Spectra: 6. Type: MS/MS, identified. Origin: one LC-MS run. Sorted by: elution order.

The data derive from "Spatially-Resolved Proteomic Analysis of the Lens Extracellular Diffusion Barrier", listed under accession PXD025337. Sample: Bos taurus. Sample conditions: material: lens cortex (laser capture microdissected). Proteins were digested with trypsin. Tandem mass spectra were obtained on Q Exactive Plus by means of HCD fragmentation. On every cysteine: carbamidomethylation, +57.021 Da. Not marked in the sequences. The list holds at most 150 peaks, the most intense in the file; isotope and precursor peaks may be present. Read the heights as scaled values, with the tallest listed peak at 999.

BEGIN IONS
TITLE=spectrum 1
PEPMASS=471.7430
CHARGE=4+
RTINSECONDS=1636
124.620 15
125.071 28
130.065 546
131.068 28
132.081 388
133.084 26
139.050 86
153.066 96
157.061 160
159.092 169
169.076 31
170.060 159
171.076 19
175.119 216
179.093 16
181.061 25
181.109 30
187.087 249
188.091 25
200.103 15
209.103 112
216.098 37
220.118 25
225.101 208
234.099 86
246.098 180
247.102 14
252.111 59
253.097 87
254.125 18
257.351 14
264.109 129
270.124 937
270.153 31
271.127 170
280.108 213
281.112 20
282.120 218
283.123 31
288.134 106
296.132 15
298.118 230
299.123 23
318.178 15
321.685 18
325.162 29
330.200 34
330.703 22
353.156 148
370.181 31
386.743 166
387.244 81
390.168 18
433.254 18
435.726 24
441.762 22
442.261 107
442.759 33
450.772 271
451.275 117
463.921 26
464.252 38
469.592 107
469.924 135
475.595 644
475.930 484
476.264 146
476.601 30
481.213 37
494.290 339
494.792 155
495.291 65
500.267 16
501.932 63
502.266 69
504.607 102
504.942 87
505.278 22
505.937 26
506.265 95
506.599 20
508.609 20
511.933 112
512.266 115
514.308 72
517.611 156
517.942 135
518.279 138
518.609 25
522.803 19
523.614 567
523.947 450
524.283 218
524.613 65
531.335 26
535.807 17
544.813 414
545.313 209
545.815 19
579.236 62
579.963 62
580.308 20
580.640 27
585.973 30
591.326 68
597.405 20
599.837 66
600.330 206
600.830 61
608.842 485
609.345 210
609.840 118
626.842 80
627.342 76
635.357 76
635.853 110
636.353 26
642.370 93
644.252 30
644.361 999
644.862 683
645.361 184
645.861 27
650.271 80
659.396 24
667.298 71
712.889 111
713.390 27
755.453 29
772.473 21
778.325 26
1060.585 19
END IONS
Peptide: EWGSHAQTSQIQSIRR
Conf.: high
PTMs: none; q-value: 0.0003; Source protein: Beta-crystallin A3 (CRYBA1, P11843); Taxon: Bos taurus
Assigned peaks:
| m/z | ion |
|---|---|
| 175.119 | y1 |
| 531.335 | y4 |
| 659.396 | y5 |
| 330.200 | y5²⁺ |
| 772.473 | y6 |
| 386.743 | y6²⁺ |
| 450.772 | y7²⁺ |
| 494.290 | y8²⁺ |
| 544.813 | y9²⁺ |
| 608.842 | y10²⁺ |
| 644.361 | y11²⁺ |
| 712.889 | y12²⁺ |
| 475.595 | y12³⁺ |
| 504.607 | y13³⁺ |
| 523.614 | y14³⁺ |
| 514.308 | y4-NH3 |
| 642.370 | y5-NH3 |
| 321.685 | y5-NH3²⁺ |
| 755.453 | y6-NH3 |
| 442.261 | y7-NH3²⁺ |
| 535.807 | y9-H2O²⁺ |
| 599.837 | y10-H2O²⁺ |
| 600.330 | y10-NH3²⁺ |
| 635.357 | y11-H2O²⁺ |
| 635.853 | y11-NH3²⁺ |
| 298.118 | b2-H2O |
| 579.236 | b5-H2O |
| 650.271 | b6-H2O |
| 778.325 | b7-H2O |
| 288.134 | a2 |
| 181.109 | int HA-CO |
| 200.103 | int AQ |
| 209.103 | int HA |
| 216.098 | int SQ |
| 225.101 | int SH |
| 264.109 | int GSH-H2O |
| 282.120 | int GSH |
| 353.156 | int GSHA |
| 159.092 | W immonium |
| 283.123 | int GSH M+1 |
| 299.123 | b2-H2O M+1 |
| 330.703 | y5²⁺ M+1 |
| 387.244 | y6²⁺ M+1 |
| 442.759 | y7-NH3²⁺ M+1 |
| 451.275 | y7²⁺ M+1 |
| 475.930 | y12³⁺ M+1 |
| 476.264 | y12³⁺ M+2 |
| 476.601 | y12³⁺ M+3 |
| 494.792 | y8²⁺ M+1 |
| 495.291 | y8²⁺ M+2 |
| 504.942 | y13³⁺ M+1 |
| 505.278 | y13³⁺ M+2 |
| 523.947 | y14³⁺ M+1 |
| 524.283 | y14³⁺ M+2 |
| 524.613 | y14³⁺ M+3 |
| 545.313 | y9²⁺ M+1 |
| 545.815 | y9²⁺ M+2 |
| 600.830 | y10-NH3²⁺ M+1 |
| 609.345 | y10²⁺ M+1 |
| 609.840 | y10²⁺ M+2 |
| 636.353 | y11-NH3²⁺ M+1 |
| 644.862 | y11²⁺ M+1 |
| 645.361 | y11²⁺ M+2 |
| 645.861 | y11²⁺ M+3 |
| 713.390 | y12²⁺ M+1 |

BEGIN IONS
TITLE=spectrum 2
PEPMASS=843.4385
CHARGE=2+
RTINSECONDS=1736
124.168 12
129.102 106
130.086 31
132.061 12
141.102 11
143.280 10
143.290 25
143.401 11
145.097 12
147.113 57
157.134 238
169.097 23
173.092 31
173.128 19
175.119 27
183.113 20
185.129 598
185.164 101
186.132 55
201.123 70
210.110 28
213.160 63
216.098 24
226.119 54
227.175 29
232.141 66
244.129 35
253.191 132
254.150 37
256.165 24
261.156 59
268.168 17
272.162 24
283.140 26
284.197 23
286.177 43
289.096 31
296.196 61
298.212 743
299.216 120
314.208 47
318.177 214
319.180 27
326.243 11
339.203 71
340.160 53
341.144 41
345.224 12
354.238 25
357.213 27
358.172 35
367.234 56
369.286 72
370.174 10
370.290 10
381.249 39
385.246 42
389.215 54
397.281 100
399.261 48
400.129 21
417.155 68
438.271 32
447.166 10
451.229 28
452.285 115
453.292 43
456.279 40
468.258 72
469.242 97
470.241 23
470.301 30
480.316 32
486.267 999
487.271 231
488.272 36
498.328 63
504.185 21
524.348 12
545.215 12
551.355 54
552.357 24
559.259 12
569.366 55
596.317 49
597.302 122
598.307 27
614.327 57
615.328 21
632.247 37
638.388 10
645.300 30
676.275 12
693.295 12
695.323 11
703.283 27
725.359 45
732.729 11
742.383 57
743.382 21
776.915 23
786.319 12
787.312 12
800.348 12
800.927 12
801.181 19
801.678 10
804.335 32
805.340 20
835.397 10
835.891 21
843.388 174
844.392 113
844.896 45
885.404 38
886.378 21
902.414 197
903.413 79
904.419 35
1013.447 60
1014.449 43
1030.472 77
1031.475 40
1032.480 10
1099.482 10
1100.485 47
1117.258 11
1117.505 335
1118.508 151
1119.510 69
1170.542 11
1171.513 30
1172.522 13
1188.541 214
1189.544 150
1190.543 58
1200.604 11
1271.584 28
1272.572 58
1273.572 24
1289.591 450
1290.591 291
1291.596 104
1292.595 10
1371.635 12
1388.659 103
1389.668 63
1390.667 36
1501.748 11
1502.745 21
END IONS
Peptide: ALLVTASQCQQPAGNK
Conf.: high
PTMs: only the fixed ones; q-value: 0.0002; Source protein: Adenylyl cyclase-associated protein 1 (CAP1, Q3SYV4); Taxon: Bos taurus
Assigned peaks:
| m/z | ion |
|---|---|
| 147.113 | y1 |
| 261.156 | y2 |
| 318.177 | y3 |
| 389.215 | y4 |
| 486.267 | y5 |
| 614.327 | y6 |
| 742.383 | y7 |
| 902.414 | y8 |
| 1030.472 | y9 |
| 1117.505 | y10 |
| 559.259 | y10²⁺ |
| 1188.541 | y11 |
| 1289.591 | y12 |
| 645.300 | y12²⁺ |
| 1388.659 | y13 |
| 1501.748 | y14 |
| 185.129 | b2 |
| 298.212 | b3 |
| 397.281 | b4 |
| 498.328 | b5 |
| 569.366 | b6 |
| 1200.604 | b11 |
| 129.102 | y1-H2O |
| 130.086 | y1-NH3 |
| 244.129 | y2-NH3 |
| 469.242 | y5-NH3 |
| 597.302 | y6-NH3 |
| 725.359 | y7-NH3 |
| 1013.447 | y9-NH3 |
| 1100.485 | y10-NH3 |
| 1170.542 | y11-H2O |
| 1171.513 | y11-NH3 |
| 1271.584 | y12-H2O |
| 1272.572 | y12-NH3 |
| 1371.635 | y13-NH3 |
| 480.316 | b5-H2O |
| 551.355 | b6-H2O |
| 638.388 | b7-H2O |
| 157.134 | a2 |
| 369.286 | a4 |
| 141.102 | int PA-CO |
| 145.097 | int TA-CO |
| 169.097 | int PA |
| 173.092 | int TA |
| 173.128 | int VT-CO |
| 183.113 | int VT-H2O |
| 185.164 | int LV-CO |
| 201.123 | int VT |
| 213.160 | int LV |
| 216.098 | int SQ |
| 226.119 | int QP |
| 227.175 | int LL |
| 254.150 | int VTA-H2O |
| 272.162 | int VTA |
| 289.096 | int QC |
| 296.196 | int LVT-H2O |
| 314.208 | int LVT |
| 326.243 | int LLV |
| 340.160 | int PAGN |
| 385.246 | int LVTA |
| 417.155 | int QCQ |
| 447.166 | int ASQC |
| 504.185 | int SQCQ |
| 545.215 | int QCQQ |
| 186.132 | b2 M+1 |
| 299.216 | b3 M+1 |
| 319.180 | y3 M+1 |
| 370.290 | a4 M+1 |
| 470.241 | y5-NH3 M+1 |
| 487.271 | y5 M+1 |
| 488.272 | y5 M+2 |
| 552.357 | b6-H2O M+1 |
| 598.307 | y6-NH3 M+1 |
| 615.328 | y6 M+1 |
| 743.382 | y7 M+1 |
| 903.413 | y8 M+1 |
| 904.419 | y8 M+2 |
| 1014.449 | y9-NH3 M+1 |
| 1031.475 | y9 M+1 |
| 1032.480 | y9 M+2 |
| 1118.508 | y10 M+1 |
| 1119.510 | y10 M+2 |
| 1172.522 | y11-NH3 M+1 |
| 1189.544 | y11 M+1 |
| 1190.543 | y11 M+2 |
| 1273.572 | y12-NH3 M+1 |
| 1290.591 | y12 M+1 |
| 1291.596 | y12 M+2 |
| 1292.595 | y12 M+3 |
| 1389.668 | y13 M+1 |
| 1390.667 | y13 M+2 |

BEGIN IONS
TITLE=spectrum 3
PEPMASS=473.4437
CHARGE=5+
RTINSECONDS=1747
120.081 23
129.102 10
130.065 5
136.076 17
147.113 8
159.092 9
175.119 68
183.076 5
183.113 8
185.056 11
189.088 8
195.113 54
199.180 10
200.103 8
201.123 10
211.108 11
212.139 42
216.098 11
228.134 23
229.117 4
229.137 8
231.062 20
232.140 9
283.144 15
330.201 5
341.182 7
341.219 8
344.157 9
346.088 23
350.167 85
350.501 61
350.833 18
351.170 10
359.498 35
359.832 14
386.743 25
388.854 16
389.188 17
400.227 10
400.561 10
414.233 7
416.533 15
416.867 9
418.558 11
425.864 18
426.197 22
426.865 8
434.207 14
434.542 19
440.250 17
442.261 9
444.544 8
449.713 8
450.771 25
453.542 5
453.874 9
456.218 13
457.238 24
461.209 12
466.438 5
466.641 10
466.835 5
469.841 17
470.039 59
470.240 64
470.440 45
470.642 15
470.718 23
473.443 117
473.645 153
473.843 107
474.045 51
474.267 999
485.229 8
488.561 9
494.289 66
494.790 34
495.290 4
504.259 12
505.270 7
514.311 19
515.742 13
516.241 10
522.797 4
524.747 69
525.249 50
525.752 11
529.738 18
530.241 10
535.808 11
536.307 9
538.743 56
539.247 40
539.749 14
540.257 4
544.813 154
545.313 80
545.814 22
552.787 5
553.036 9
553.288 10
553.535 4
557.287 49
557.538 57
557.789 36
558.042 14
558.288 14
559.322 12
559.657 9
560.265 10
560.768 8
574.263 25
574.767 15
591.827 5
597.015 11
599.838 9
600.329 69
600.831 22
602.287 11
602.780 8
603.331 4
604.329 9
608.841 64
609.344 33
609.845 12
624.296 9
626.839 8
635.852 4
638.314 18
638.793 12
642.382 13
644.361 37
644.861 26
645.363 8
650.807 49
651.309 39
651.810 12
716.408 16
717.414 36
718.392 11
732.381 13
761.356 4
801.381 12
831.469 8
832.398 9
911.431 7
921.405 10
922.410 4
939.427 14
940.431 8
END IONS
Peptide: HWREWGSHAQTSQIQSIRR
Conf.: high
PTMs: none; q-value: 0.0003; Source protein: Beta-crystallin A3 (CRYBA1, P11843); Taxon: Bos taurus
Assigned peaks:
| m/z | ion |
|---|---|
| 175.119 | y1 |
| 330.201 | y5²⁺ |
| 386.743 | y6²⁺ |
| 450.771 | y7²⁺ |
| 494.289 | y8²⁺ |
| 544.813 | y9²⁺ |
| 608.841 | y10²⁺ |
| 644.361 | y11²⁺ |
| 939.427 | b7 |
| 538.743 | b8²⁺ |
| 359.498 | b8³⁺ |
| 574.263 | b9²⁺ |
| 425.864 | b10³⁺ |
| 488.561 | b12³⁺ |
| 514.311 | y4-NH3 |
| 442.261 | y7-NH3²⁺ |
| 535.808 | y9-H2O²⁺ |
| 599.838 | y10-H2O²⁺ |
| 600.329 | y10-NH3²⁺ |
| 635.852 | y11-NH3²⁺ |
| 921.405 | b7-H2O |
| 461.209 | b7-H2O²⁺ |
| 529.738 | b8-H2O²⁺ |
| 911.431 | a7 |
| 469.841 | prec-H2O⁵⁺ |
| 470.039 | prec-NH3⁵⁺ |
| 473.443 | prec⁵⁺ |
| 457.238 | int SQIQ |
| 159.092 | W immonium |
| 359.832 | b8³⁺ M+1 |
| 426.197 | b10³⁺ M+1 |
| 470.240 | prec-NH3⁵⁺ M+1 |
| 470.440 | prec-NH3⁵⁺ M+2 |
| 470.642 | prec-NH3⁵⁺ M+3 |
| 473.645 | prec⁵⁺ M+1 |
| 473.843 | prec⁵⁺ M+2 |
| 474.045 | prec⁵⁺ M+3 |
| 494.790 | y8²⁺ M+1 |
| 495.290 | y8²⁺ M+2 |
| 530.241 | b8-H2O²⁺ M+1 |
| 536.307 | y9-H2O²⁺ M+1 |
| 539.247 | b8²⁺ M+1 |
| 539.749 | b8²⁺ M+2 |
| 545.313 | y9²⁺ M+1 |
| 545.814 | y9²⁺ M+2 |
| 574.767 | b9²⁺ M+1 |
| 600.831 | y10-NH3²⁺ M+1 |
| 609.344 | y10²⁺ M+1 |
| 609.845 | y10²⁺ M+2 |
| 644.861 | y11²⁺ M+1 |
| 645.363 | y11²⁺ M+2 |
| 922.410 | b7-H2O M+1 |
| 940.431 | b7 M+1 |

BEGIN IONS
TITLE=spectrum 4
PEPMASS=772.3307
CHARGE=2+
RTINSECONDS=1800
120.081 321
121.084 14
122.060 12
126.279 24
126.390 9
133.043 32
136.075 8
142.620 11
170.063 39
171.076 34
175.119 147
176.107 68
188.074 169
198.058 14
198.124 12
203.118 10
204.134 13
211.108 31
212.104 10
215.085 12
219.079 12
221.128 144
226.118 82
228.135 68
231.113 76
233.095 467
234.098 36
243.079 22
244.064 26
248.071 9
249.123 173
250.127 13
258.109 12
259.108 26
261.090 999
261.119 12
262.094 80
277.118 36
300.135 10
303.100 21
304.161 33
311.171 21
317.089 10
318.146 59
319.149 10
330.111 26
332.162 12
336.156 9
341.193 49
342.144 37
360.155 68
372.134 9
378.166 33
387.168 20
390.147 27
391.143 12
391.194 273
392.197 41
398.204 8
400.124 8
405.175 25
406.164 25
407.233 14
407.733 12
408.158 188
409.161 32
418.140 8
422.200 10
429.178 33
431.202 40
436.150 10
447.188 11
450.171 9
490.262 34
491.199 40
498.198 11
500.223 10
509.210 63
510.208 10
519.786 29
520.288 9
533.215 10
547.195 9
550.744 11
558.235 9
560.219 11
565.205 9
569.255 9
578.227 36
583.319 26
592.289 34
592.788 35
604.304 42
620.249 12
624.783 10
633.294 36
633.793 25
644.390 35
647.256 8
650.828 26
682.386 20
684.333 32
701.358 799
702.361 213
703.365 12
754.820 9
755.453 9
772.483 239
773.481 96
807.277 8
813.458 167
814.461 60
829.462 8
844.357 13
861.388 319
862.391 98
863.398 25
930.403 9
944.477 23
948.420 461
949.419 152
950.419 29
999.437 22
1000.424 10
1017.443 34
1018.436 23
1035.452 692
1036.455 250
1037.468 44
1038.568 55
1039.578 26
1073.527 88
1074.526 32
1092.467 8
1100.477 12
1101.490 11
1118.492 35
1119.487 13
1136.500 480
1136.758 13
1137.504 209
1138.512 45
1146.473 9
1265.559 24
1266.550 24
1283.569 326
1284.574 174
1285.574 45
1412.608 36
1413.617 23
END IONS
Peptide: MEFTSSCPNVSER
Conf.: high
PTMs: only the fixed ones; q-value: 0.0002; Source protein: Beta-crystallin A3 (CRYBA1, P11843); Taxon: Bos taurus
Assigned peaks:
| m/z | ion |
|---|---|
| 175.119 | y1 |
| 304.161 | y2 |
| 391.194 | y3 |
| 490.262 | y4 |
| 604.304 | y5 |
| 701.358 | y6 |
| 861.388 | y7 |
| 431.202 | y7²⁺ |
| 948.420 | y8 |
| 1035.452 | y9 |
| 1136.500 | y10 |
| 1283.569 | y11 |
| 1412.608 | y12 |
| 261.090 | b2 |
| 408.158 | b3 |
| 509.210 | b4 |
| 684.333 | y6-NH3 |
| 844.357 | y7-NH3 |
| 930.403 | y8-H2O |
| 1017.443 | y9-H2O |
| 1118.492 | y10-H2O |
| 1265.559 | y11-H2O |
| 1266.550 | y11-NH3 |
| 243.079 | b2-H2O |
| 390.147 | b3-H2O |
| 491.199 | b4-H2O |
| 578.227 | b5-H2O |
| 233.095 | a2 |
| 212.104 | int PN |
| 221.128 | int FT-CO |
| 231.113 | int FT-H2O |
| 248.071 | int SC |
| 249.123 | int FT |
| 259.108 | int EF-H2O |
| 277.118 | int EF |
| 311.171 | int PNV |
| 318.146 | int FTS-H2O |
| 336.156 | int FTS |
| 360.155 | int EFT-H2O |
| 372.134 | int CPN |
| 378.166 | int EFT |
| 398.204 | int PNVS |
| 436.150 | int TSSC |
| 120.081 | F immonium |
| 133.043 | C(cam) immonium |
| 121.084 | F immonium M+1 |
| 234.098 | a2 M+1 |
| 250.127 | int FT M+1 |
| 262.094 | b2 M+1 |
| 319.149 | int FTS-H2O M+1 |
| 392.197 | y3 M+1 |
| 409.161 | b3 M+1 |
| 510.208 | b4 M+1 |
| 702.361 | y6 M+1 |
| 703.365 | y6 M+2 |
| 862.391 | y7 M+1 |
| 863.398 | y7 M+2 |
| 949.419 | y8 M+1 |
| 950.419 | y8 M+2 |
| 1036.455 | y9 M+1 |
| 1119.487 | y10-H2O M+1 |
| 1137.504 | y10 M+1 |
| 1138.512 | y10 M+2 |
| 1284.574 | y11 M+1 |
| 1285.574 | y11 M+2 |
| 1413.617 | y12 M+1 |

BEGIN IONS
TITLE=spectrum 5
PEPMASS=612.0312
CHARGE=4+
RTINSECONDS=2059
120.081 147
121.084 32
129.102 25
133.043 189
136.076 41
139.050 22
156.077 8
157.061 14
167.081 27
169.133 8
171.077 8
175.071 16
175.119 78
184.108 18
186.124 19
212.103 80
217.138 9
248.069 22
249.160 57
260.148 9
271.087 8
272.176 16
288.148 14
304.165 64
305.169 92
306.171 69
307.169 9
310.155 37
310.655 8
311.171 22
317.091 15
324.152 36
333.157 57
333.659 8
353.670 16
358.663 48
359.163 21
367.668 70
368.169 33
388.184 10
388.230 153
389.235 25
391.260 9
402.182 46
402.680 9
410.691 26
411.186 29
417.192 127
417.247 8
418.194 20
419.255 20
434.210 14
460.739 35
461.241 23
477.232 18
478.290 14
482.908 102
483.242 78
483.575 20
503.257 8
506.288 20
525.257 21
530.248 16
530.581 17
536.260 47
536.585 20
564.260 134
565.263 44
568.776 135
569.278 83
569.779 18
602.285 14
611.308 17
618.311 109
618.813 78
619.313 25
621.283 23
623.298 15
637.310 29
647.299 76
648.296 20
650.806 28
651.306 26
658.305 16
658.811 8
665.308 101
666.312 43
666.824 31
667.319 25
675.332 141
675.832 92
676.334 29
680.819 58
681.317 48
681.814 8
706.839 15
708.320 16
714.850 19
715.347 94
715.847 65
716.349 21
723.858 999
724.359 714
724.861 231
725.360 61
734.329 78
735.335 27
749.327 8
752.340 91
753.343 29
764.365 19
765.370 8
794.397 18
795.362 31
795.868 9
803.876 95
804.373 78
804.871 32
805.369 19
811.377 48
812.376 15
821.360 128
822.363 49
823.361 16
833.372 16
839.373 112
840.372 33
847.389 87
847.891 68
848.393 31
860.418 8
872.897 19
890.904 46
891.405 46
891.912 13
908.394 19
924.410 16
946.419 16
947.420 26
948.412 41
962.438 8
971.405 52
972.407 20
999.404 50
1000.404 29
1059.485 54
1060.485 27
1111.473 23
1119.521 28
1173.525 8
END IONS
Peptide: RMEFTSSCPNVSERNFDNVR
Conf.: high
PTMs: only the fixed ones; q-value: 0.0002; Source protein: Beta-crystallin A3 (CRYBA1, P11843); Taxon: Bos taurus
Assigned peaks:
| m/z | ion |
|---|---|
| 175.119 | y1 |
| 388.230 | y3 |
| 503.257 | y4 |
| 764.365 | y6 |
| 460.739 | y7²⁺ |
| 525.257 | y8²⁺ |
| 568.776 | y9²⁺ |
| 618.311 | y10²⁺ |
| 675.332 | y11²⁺ |
| 723.858 | y12²⁺ |
| 482.908 | y12³⁺ |
| 803.876 | y13²⁺ |
| 847.389 | y14²⁺ |
| 890.904 | y15²⁺ |
| 288.148 | b2 |
| 417.192 | b3 |
| 564.260 | b4 |
| 665.308 | b5 |
| 333.157 | b5²⁺ |
| 752.340 | b6 |
| 839.373 | b7 |
| 999.404 | b8 |
| 1119.521 | y9-NH3 |
| 666.824 | y11-NH3²⁺ |
| 714.850 | y12-H2O²⁺ |
| 715.347 | y12-NH3²⁺ |
| 795.362 | y13-NH3²⁺ |
| 647.299 | b5-H2O |
| 324.152 | b5-H2O²⁺ |
| 734.329 | b6-H2O |
| 367.668 | b6-H2O²⁺ |
| 821.360 | b7-H2O |
| 411.186 | b7-H2O²⁺ |
| 637.310 | a5 |
| 811.377 | a7 |
| 971.405 | a8 |
| 157.061 | int SS-H2O |
| 175.071 | int SS |
| 184.108 | int PN-CO |
| 212.103 | int PN |
| 248.069 | int SC |
| 311.171 | int PNV |
| 120.081 | F immonium |
| 133.043 | C(cam) immonium |
| 121.084 | F immonium M+1 |
| 333.659 | b5²⁺ M+1 |
| 368.169 | b6-H2O²⁺ M+1 |
| 389.235 | y3 M+1 |
| 418.194 | b3 M+1 |
| 461.241 | y7²⁺ M+1 |
| 483.242 | y12³⁺ M+1 |
| 483.575 | y12³⁺ M+2 |
| 565.263 | b4 M+1 |
| 569.278 | y9²⁺ M+1 |
| 569.779 | y9²⁺ M+2 |
| 618.813 | y10²⁺ M+1 |
| 619.313 | y10²⁺ M+2 |
| 648.296 | b5-H2O M+1 |
| 666.312 | b5 M+1 |
| 667.319 | b5 M+2 |
| 675.832 | y11²⁺ M+1 |
| 676.334 | y11²⁺ M+2 |
| 715.847 | y12-NH3²⁺ M+1 |
| 716.349 | y12-NH3²⁺ M+2 |
| 724.359 | y12²⁺ M+1 |
| 724.861 | y12²⁺ M+2 |
| 725.360 | y12²⁺ M+3 |
| 735.335 | b6-H2O M+1 |
| 753.343 | b6 M+1 |
| 765.370 | y6 M+1 |
| 795.868 | y13-NH3²⁺ M+1 |
| 804.373 | y13²⁺ M+1 |
| 804.871 | y13²⁺ M+2 |
| 805.369 | y13²⁺ M+3 |
| 812.376 | a7 M+1 |
| 822.363 | b7-H2O M+1 |
| 823.361 | b7-H2O M+2 |
| 840.372 | b7 M+1 |
| 847.891 | y14²⁺ M+1 |
| 848.393 | y14²⁺ M+2 |
| 891.405 | y15²⁺ M+1 |
| 891.912 | y15²⁺ M+2 |
| 972.407 | a8 M+1 |
| 1000.404 | b8 M+1 |

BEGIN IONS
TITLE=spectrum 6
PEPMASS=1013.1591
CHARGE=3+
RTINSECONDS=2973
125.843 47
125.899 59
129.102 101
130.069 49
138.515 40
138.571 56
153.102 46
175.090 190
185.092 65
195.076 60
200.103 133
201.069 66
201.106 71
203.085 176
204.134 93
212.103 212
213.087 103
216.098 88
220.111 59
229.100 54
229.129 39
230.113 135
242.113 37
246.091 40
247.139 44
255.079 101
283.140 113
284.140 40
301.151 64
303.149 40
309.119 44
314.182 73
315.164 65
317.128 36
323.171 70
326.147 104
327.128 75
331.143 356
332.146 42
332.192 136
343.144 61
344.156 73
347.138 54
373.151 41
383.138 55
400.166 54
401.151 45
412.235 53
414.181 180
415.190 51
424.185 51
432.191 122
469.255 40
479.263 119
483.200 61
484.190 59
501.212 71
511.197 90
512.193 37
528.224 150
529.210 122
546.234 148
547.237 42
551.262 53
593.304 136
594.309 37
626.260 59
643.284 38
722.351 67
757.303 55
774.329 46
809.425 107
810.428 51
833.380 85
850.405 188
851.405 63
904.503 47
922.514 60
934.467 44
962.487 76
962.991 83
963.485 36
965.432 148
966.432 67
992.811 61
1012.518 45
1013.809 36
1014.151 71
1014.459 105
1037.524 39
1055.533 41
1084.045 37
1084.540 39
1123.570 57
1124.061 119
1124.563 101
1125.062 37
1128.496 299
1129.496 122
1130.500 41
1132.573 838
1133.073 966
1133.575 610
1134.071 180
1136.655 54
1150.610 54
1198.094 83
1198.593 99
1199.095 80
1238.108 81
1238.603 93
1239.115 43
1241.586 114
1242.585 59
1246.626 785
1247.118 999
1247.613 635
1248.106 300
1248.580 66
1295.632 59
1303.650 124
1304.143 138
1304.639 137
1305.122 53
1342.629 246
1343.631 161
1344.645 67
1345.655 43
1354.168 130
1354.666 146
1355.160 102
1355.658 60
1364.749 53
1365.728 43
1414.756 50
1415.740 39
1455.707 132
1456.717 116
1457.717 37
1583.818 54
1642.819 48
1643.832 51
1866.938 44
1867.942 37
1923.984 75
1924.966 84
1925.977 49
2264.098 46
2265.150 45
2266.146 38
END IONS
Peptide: MAQTNPMPGSVGPWKITIYDQENFQGK
Conf.: high
PTMs: none; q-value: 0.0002; Source protein: Beta-crystallin A3 (CRYBA1, P11843); Taxon: Bos taurus
Assigned peaks:
| m/z | ion |
|---|---|
| 204.134 | y2 |
| 332.192 | y3 |
| 479.263 | y4 |
| 593.304 | y5 |
| 722.351 | y6 |
| 850.405 | y7 |
| 965.432 | y8 |
| 1128.496 | y9 |
| 1241.586 | y10 |
| 1342.629 | y11 |
| 1455.707 | y12 |
| 1583.818 | y13 |
| 1866.938 | y15 |
| 1923.984 | y16 |
| 962.487 | y16²⁺ |
| 1055.533 | y18²⁺ |
| 1084.045 | y19²⁺ |
| 1132.573 | y20²⁺ |
| 1198.094 | y21²⁺ |
| 1246.626 | y22²⁺ |
| 1303.650 | y23²⁺ |
| 1354.168 | y24²⁺ |
| 203.085 | b2 |
| 331.143 | b3 |
| 432.191 | b4 |
| 546.234 | b5 |
| 643.284 | b6 |
| 774.329 | b7 |
| 129.102 | y1-H2O |
| 314.182 | y3-H2O |
| 315.164 | y3-NH3 |
| 833.380 | y7-NH3 |
| 1123.570 | y20-H2O²⁺ |
| 1124.061 | y20-NH3²⁺ |
| 1238.108 | y22-NH3²⁺ |
| 414.181 | b4-H2O |
| 528.224 | b5-H2O |
| 529.210 | b5-NH3 |
| 626.260 | b6-NH3 |
| 757.303 | b7-NH3 |
| 175.090 | a2 |
| 303.149 | a3 |
| 200.103 | int AQ |
| 201.106 | int PM-CO |
| 212.103 | int NP |
| 216.098 | int TN |
| 229.100 | int PM |
| 230.113 | int QT |
| 242.113 | int PGS |
| 283.140 | int AQT-H2O |
| 284.140 | int PW |
| 301.151 | int AQT |
| 326.147 | int QTN-H2O |
| 343.144 | int NPM |
| 344.156 | int QTN |
| 373.151 | int MPGS |
| 412.235 | int PWK |
| 469.255 | int GPWK |
| 332.146 | b3 M+1 |
| 547.237 | b5 M+1 |
| 594.309 | y5 M+1 |
| 851.405 | y7 M+1 |
| 962.991 | y16²⁺ M+1 |
| 963.485 | y16²⁺ M+2 |
| 966.432 | y8 M+1 |
| 1084.540 | y19²⁺ M+1 |
| 1124.563 | y20-NH3²⁺ M+1 |
| 1125.062 | y20-NH3²⁺ M+2 |
| 1129.496 | y9 M+1 |
| 1130.500 | y9 M+2 |
| 1133.073 | y20²⁺ M+1 |
| 1133.575 | y20²⁺ M+2 |
| 1134.071 | y20²⁺ M+3 |
| 1198.593 | y21²⁺ M+1 |
| 1199.095 | y21²⁺ M+2 |
| 1238.603 | y22-NH3²⁺ M+1 |
| 1239.115 | y22-NH3²⁺ M+2 |
| 1242.585 | y10 M+1 |
| 1247.118 | y22²⁺ M+1 |
| 1247.613 | y22²⁺ M+2 |
| 1248.106 | y22²⁺ M+3 |
| 1304.143 | y23²⁺ M+1 |
| 1304.639 | y23²⁺ M+2 |
| 1343.631 | y11 M+1 |
| 1344.645 | y11 M+2 |
| 1345.655 | y11 M+3 |
| 1354.666 | y24²⁺ M+1 |
| 1355.160 | y24²⁺ M+2 |
| 1355.658 | y24²⁺ M+3 |
| 1456.717 | y12 M+1 |
| 1457.717 | y12 M+2 |
| 1867.942 | y15 M+1 |